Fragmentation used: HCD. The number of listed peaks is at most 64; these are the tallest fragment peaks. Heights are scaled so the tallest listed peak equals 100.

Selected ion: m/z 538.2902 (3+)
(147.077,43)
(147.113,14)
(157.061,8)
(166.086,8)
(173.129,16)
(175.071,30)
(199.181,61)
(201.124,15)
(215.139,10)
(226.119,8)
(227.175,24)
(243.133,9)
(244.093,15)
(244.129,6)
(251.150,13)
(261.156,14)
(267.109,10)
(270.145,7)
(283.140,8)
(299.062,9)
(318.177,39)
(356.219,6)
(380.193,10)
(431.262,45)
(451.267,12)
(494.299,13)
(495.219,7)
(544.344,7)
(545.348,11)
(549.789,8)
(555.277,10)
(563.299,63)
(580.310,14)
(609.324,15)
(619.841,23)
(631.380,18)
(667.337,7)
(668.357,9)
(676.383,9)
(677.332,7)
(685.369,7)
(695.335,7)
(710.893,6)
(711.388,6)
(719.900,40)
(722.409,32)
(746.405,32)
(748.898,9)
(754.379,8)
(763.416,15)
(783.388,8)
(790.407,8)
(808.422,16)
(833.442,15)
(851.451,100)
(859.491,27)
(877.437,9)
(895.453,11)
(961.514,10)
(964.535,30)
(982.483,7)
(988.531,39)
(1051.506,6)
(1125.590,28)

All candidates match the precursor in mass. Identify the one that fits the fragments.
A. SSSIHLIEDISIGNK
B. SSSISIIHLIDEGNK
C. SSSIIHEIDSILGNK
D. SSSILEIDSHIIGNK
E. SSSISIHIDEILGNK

SSSIIHEIDSILGNK, listed as C.

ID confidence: very strong, 99%
Labelled peaks:
147.113: y1
261.156: y2
318.177: y3
431.262: y4
544.344: y5
631.380: y6
746.405: y7
859.491: y8
988.531: y9
1125.590: y10
563.299: y10^2
619.841: y11^2
676.383: y12^2
719.900: y13^2
763.416: y14^2
175.071: b2
754.379: b7
982.483: b9
244.129: y2-NH3
710.893: y13-H2O^2
711.388: y13-NH3^2
157.061: b2-H2O
244.093: b3-H2O
1051.506: b10-H2O
147.077: a2
173.129: int SI-CO
199.181: int II-CO
201.124: int SI
215.139: int EI-CO
227.175: int II
243.133: int EI
251.150: int IH
267.109: int HE
380.193: int IHE
451.267: int SIIH
495.219: int HEID